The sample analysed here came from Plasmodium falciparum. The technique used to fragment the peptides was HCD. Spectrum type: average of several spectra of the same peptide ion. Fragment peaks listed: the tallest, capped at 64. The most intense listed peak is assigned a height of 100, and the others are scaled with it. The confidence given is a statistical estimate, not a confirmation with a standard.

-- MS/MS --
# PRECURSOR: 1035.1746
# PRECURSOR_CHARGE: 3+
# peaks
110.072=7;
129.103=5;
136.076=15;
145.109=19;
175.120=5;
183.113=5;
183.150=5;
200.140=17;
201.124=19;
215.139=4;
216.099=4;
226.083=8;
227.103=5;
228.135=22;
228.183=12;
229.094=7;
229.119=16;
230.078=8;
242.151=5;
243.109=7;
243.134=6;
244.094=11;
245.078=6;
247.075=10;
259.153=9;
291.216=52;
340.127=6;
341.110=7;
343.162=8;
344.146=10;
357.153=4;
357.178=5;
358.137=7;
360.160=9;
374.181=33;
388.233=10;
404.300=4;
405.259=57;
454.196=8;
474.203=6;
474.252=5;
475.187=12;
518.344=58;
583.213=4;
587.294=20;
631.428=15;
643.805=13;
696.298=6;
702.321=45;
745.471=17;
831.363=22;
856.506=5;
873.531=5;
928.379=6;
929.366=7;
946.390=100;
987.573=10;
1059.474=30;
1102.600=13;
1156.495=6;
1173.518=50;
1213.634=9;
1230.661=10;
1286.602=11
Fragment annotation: 291.216 y1 +K(+144.10); 405.259 y2 +N; 518.344 y3 +L; 631.428 y4 +I; 745.471 y5 +N; 873.531 y6 +Q; 987.573 y7 +N; 1102.600 y8 +D; 1230.661 y9 +Q; 259.153 b1 +(+144.10)-N; 374.181 b2 +D; 587.294 b4 +VN; 702.321 b5 +D; 831.363 b6 +E; 946.390 b7 +D; 1059.474 b8 +I; 1173.518 b9 +N; 1286.602 b10 +I; 388.233 y2-NH3; 856.506 y6-NH3; 1213.634 y9-NH3; 357.153 b2-NH3; 928.379 b7-H2O; 929.366 b7-NH3; 1156.495 b9-NH3; 200.140 internal IN-CO; 201.124 internal DI-CO; 216.099 internal QD-CO; 228.135 internal IN; 229.119 internal DI; 230.078 internal ND; 242.151 internal IQ; 243.109 internal NQ; 244.094 internal QD; 245.078 internal DE; 247.075 internal MD; 343.162 internal DIN; 344.146 internal DLD; 357.178 internal DIQ; 358.137 internal QDN; 360.160 internal IMD; 474.203 internal NIMD; 475.187 internal MDLD; 145.109 intact tag
Candidates, best first:
1. (+144.10)-NDVNDEDINIMDLDIQDNQNILNK(+144.10) (prob. 99%)
Modified residues: an iTRAQ 4-plex tag on the N-terminus and an iTRAQ 4-plex tag on K24; Chemical formula: C123[13C]6H211N35[15N]2O49S; Cleavages seen: 18 of 23; Order not fixed by the main ion series: V3-N4, M11-I15